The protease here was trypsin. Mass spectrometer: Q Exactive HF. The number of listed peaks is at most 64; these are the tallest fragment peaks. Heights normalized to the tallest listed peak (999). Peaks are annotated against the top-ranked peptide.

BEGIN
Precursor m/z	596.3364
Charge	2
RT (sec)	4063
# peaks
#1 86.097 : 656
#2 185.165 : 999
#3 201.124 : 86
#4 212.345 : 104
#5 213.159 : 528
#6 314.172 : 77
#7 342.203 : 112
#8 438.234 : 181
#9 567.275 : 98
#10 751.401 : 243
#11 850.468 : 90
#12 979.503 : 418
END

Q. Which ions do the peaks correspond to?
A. {"immonium L/I": 86.097, "a2": 185.165, "y2-NH3": 201.124, "b2": 213.159, "internal ALE": 314.172, "b3": 342.203, "y4": 438.234, "y5": 567.275, "y7": 751.401, "y8": 850.468, "y9": 979.503}

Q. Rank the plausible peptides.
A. LVEVALEYGAK
Probability: 0.99
Runners-up: none found

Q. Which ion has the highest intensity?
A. The peak at m/z 185.165 belongs to a2, i.e. the first 2 residues (LV), charge 1+, minus CO.

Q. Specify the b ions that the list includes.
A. b2 and b3.

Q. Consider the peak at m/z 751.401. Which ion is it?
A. That's y7 at m/z 751.401, in other words the last 7 residues (ALEYGAK), charge 1+.